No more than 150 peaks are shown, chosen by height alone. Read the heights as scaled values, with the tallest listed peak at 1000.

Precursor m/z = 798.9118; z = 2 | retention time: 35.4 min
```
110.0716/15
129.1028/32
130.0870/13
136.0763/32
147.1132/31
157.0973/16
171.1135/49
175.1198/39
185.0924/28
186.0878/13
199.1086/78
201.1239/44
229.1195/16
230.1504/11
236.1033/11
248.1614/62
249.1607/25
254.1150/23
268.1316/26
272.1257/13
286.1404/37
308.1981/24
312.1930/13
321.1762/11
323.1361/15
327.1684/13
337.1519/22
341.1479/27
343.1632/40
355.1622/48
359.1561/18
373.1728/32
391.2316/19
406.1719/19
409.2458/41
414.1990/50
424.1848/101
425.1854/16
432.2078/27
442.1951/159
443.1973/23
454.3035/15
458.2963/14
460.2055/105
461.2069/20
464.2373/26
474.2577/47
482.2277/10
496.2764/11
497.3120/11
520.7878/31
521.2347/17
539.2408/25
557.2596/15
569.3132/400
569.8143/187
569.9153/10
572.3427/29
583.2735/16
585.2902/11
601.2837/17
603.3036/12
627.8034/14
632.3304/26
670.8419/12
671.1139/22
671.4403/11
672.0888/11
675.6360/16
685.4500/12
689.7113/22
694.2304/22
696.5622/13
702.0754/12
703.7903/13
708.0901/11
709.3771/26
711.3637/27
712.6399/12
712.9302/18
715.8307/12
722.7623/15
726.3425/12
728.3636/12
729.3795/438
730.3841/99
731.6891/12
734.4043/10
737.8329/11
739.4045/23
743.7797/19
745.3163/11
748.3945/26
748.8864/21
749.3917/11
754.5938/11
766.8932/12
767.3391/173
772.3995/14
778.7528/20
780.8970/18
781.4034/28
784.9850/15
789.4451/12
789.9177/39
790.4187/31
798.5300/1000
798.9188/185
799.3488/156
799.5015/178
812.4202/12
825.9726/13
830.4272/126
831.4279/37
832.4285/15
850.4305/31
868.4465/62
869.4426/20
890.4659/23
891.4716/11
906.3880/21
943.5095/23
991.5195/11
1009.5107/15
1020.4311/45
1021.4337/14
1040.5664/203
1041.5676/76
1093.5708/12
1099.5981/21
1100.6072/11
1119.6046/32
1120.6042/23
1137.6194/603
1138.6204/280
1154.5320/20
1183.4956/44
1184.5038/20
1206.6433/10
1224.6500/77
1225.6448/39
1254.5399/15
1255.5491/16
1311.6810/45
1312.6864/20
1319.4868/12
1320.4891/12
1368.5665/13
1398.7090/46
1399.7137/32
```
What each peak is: y11 1137.6194, y7 729.3795, y11^2 569.3132, y11 M+1 1138.6204, y10 1040.5664, y11^2 M+1 569.8143, b5-H2O 442.1951, y8 830.4272, b5 460.2055, y7 M+1 730.3841, b2 199.1086, y12 1224.6500, y10 M+1 1041.5676, b9 868.4465, y2 248.1614, a2 171.1135, b4-H2O 355.1622, y14 1398.7090, y13 1311.6810, int. PPIT 409.2458, y12 M+1 1225.6448, y8 M+1 831.4279, b3 286.1404, y14 M+1 1399.7137, b4 373.1728, y1-H2O 129.1028, y11-H2O 1119.6046, y1 147.1132, y10^2 520.7878, b9-H2O 850.4305, int. PS 185.0924, y7-H2O 711.3637, a5 432.2078, y15^2 748.3945, b3-H2O 268.1316, y6 632.3304, y4 464.2373, int. PPI 308.1981, int. PSS-H2O 254.1150, b5-H2O M+1 443.1973, y9 943.5095, y11-H2O M+1 1120.6042, y13 M+1 1312.6864, b9 M+1 869.4426, b5 M+1 461.2069, int. PSSS 359.1561, int. PPASET 583.2735, int. PS-CO 157.0973, b6 557.2596, y8 M+2 832.4285, int. PSS 272.1257, y1-NH3 130.0870, int. PIT 312.1930, y8-H2O 812.4202, y2-H2O 230.1504, y12-H2O 1206.6433, int. PPASE 482.2277
Rank 1: TPSSSPPITPPASETK
Estimated probability: 99%
Lower-ranked matches: n/a
Monoisotopic mass: 1595.8043 Da | Error: +3.0 ppm | From protein: Denticleless protein homolog (DTL, Q9NZJ0) | Location: 508-523 | Taxon: Homo sapiens | Order not shown by the fragments: P11-A12, S13-E14

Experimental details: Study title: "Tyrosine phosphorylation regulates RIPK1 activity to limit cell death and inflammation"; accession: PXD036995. The sample was obtained from Homo sapiens. Sample details: strain: HEK293T; material: cells; genotype: overexpression of Flag-tagged human RIPK1; treatment: anti-Flag pull-down of Flag-RIPK1; extract: anti-Flag immunoprecipitate, in-gel tryptic digest. Protein digestion was performed with trypsin. Precursors were fragmented using HCD; instrument: Orbitrap Fusion.